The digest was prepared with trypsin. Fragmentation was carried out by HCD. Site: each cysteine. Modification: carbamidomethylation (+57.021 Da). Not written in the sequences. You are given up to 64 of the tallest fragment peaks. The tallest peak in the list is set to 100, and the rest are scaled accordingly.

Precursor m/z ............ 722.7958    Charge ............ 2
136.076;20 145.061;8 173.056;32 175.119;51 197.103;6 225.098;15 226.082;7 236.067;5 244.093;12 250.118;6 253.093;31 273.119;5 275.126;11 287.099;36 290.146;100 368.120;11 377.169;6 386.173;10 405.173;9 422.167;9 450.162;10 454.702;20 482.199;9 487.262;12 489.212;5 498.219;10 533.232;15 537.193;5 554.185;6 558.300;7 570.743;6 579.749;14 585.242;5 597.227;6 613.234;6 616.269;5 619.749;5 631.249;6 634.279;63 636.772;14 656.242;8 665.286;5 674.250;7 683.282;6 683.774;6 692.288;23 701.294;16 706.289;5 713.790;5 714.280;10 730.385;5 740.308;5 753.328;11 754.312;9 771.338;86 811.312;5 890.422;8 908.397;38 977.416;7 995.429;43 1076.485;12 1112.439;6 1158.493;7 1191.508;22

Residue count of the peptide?
A total of 11 residues.

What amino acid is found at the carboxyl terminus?
R, arginine.

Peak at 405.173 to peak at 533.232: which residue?
Observed difference: 128.059. Matching residue: glutamine (Q). Residue mass: 128.059.

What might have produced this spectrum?
(carb)-ENYSHHTQDDR 99%

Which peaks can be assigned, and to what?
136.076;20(imm Y) 145.061;8(a1+) 173.056;32(b1+) 175.119;51(y1+) 197.103;6(SH-CO internal) 225.098;15(SH internal) 226.082;7(none) 236.067;5(none) 244.093;12(QD internal) 250.118;6(none) 253.093;31(none) 273.119;5(y2-NH3+) 275.126;11(HH internal) 287.099;36(b2+) 290.146;100(y2+) 368.120;11(none) 377.169;6(y6-H2O++) 386.173;10(y6++) 405.173;9(y3+) 422.167;9(a3+) 450.162;10(b3+) 454.702;20(y7++) 482.199;9(HTQD internal) 487.262;12(none) 489.212;5(y8-H2O++) 498.219;10(y8++) 533.232;15(y4+) 537.193;5(b4+) 554.185;6(none) 558.300;7(none) 570.743;6(y9-H2O++) 579.749;14(y9++) 585.242;5(none) 597.227;6(none) 613.234;6(none) 616.269;5(y5-H2O+) 619.749;5(none) 631.249;6(none) 634.279;63(y5+) 636.772;14(y10++) 656.242;8(b5-H2O+) 665.286;5(none) 674.250;7(b5+) 683.282;6(none) 683.774;6(none) 692.288;23(none) 701.294;16(none) 706.289;5(none) 713.790;5(prec-H2O++) 714.280;10(prec-NH3++) 730.385;5(none) 740.308;5(none) 753.328;11(y6-H2O+) 754.312;9(y6-NH3+) 771.338;86(y6+) 811.312;5(b6+) 890.422;8(none) 908.397;38(y7+) 977.416;7(y8-H2O+) 995.429;43(y8+) 1076.485;12(none) 1112.439;6(none) 1158.493;7(y9+) 1191.508;22(none)